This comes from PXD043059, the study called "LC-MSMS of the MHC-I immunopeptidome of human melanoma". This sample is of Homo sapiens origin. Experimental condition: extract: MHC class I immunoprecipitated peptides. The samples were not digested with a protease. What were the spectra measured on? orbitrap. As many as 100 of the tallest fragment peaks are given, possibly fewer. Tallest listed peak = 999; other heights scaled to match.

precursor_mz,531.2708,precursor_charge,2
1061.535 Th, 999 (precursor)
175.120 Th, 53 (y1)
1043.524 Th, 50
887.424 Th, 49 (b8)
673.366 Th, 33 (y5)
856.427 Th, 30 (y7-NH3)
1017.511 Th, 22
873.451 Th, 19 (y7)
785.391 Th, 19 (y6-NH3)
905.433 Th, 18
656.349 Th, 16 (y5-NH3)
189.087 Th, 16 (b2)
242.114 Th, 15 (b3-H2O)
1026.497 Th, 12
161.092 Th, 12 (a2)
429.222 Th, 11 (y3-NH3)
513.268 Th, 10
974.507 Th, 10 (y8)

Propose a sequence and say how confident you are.
STAENIRDR
Confidence in the match: 99%